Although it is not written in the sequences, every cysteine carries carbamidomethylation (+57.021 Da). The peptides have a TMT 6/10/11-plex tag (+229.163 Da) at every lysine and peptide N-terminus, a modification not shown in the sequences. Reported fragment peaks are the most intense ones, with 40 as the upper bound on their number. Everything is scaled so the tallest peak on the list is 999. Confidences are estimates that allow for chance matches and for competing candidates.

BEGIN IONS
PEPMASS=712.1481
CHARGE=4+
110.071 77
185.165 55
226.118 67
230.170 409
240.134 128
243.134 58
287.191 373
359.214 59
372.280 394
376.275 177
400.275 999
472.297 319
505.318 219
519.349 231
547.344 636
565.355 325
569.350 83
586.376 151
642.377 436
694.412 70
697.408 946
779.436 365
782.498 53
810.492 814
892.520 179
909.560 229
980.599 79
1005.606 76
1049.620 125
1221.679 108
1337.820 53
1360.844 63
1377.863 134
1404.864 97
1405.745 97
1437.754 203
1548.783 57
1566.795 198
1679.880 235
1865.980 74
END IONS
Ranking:
1. ELPQLVASVIESESEILHHEK - 0.99
Modifications: only the fixed ones | Chemical formula: C121[13C]8H211N29[15N]2O40 | Calculated mass: 2844.5639 Da | Error: -0.2 ppm | Backbone bonds with an ion: 17 of 20 | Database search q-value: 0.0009 | Observed mass: 2844.563 Da | Order not fixed by the main ion series: S8-V9, S12-E13, S14-E15
Peak annotations:
imm. H 110.071
internal PQ 226.118
cleaved tag 230.170
internal IE 243.134
b1+ 359.214
y1+ 376.275
b2+ 472.297
y2+ 505.318
b3+ 569.350
y3+ 642.377
b4+ 697.408
y4+ 779.436
a5+ 782.498
b5+ 810.492
y5+ 892.520
b6+ 909.560
b7+ 980.599
y6+ 1005.606
b8-H2O+ 1049.620
y8+ 1221.679
y10+ 1437.754
y11-H2O+ 1548.783
y11+ 1566.795
y12+ 1679.880
y14+ 1865.980

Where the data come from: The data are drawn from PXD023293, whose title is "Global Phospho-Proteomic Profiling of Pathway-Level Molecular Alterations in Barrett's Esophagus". Source species: Homo sapiens. Recorded for this sample: material: esophageal biopsy; multiplexed: Barrett's esophagus, paired adjacent normal and non-Barrett's control biopsies. Proteins were subjected to digestion with trypsin. Mass spectrometer used: Q Exactive HF-X. Peaks come from MaxQuant's processed lists, in which most multiply charged fragments are given as 1+.